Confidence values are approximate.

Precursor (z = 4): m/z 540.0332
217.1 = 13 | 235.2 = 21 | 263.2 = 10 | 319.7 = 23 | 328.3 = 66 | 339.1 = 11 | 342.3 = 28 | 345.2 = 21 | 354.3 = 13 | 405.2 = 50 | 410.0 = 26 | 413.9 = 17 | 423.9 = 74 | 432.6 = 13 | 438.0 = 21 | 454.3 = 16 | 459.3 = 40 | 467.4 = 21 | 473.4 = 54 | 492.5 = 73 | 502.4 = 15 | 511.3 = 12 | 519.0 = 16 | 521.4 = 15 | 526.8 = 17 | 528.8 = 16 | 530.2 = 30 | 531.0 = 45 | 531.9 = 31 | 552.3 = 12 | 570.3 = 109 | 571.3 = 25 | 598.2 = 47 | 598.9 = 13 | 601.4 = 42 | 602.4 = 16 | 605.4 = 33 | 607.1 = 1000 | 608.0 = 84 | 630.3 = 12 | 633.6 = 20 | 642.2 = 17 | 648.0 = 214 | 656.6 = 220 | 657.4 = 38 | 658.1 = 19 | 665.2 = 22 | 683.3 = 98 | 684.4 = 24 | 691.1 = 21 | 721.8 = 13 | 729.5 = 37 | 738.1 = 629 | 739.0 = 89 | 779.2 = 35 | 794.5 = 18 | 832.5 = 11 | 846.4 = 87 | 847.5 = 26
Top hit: SEKPGAIYVPRDENFGHLK
P(correct): 0.50
Not ruled out: SEKPGALYVPRDENFGHLK, probability 0.50
I/L variants: identical fragment masses.
Assignments, assuming the first: b3 (345.2), b9 2+ (473.4), b6 (570.3), b6 13C (571.3), y5 (601.4), y5 13C (602.4), y10 2+ (607.1), y11 2+ (656.6), b7 (683.3), b7 13C (684.4), y12 2+ (738.1), b14 2+ (779.2), b8 (846.4), b8 13C (847.5)

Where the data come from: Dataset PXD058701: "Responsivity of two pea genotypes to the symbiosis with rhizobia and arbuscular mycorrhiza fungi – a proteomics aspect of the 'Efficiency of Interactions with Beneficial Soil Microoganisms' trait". Organism: Lathyrus oleraceus. Sample conditions: strain: k-3358 (low responsive); material: root; treatment: non-inoculated control; time: 4 weeks growth; medium: non-sterile soil. Proteins were proteolysed with trypsin. Acquisition: CID on LTQ Orbitrap. Fragment masses are of low resolution, good to about 0.5 m/z.